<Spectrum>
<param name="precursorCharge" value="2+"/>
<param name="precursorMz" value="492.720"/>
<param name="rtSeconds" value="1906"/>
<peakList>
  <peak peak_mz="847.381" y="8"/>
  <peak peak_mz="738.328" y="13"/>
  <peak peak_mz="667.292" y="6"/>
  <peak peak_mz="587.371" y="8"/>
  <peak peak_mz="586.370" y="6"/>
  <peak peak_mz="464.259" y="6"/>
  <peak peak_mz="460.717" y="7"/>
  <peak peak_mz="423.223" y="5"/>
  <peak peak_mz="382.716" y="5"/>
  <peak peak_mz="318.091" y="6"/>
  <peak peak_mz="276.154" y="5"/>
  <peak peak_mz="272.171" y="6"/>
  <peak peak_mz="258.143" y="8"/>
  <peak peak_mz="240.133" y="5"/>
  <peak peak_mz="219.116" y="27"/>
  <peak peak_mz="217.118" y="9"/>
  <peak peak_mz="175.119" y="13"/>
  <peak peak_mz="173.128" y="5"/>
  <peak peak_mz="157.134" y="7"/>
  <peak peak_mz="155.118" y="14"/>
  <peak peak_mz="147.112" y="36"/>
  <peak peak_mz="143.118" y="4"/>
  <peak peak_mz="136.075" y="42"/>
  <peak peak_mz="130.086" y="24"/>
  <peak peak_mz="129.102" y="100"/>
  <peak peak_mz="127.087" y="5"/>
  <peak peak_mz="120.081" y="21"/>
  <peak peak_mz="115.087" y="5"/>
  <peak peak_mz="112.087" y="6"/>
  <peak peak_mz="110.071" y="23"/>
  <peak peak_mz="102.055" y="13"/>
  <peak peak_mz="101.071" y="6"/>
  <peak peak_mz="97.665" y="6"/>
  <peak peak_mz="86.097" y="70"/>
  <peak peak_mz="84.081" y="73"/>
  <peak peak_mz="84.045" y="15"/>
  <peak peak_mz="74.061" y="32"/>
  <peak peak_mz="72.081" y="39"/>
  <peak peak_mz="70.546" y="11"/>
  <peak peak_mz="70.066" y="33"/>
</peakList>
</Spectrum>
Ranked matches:
  M(ox)VADEFEK (99%)
Modified residues: oxidation on M1
Elemental formula: C42H65N9O16S
Matched intensity: 53%
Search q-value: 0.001
Neutral mass: 983.425 Da
Matched peaks:
72.081  immonium V
84.045  immonium E-H2O
84.081  immonium K-NH3
102.055  immonium E
120.081  immonium F
129.102  y1-H2O+
130.086  y1-NH3+
147.112  y1+
219.116  a2+
258.143  y2-H2O+
276.154  y2+
423.223  y3+
460.717  prec-CH4SO++
667.292  y5+
738.328  y6+

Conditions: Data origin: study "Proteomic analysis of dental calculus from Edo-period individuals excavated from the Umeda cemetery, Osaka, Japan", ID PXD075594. The sample: organism: Homo sapiens; material: dental calculus (archaeological). The enzyme used for digestion was trypsin. Setup: Q Exactive Plus, HCD.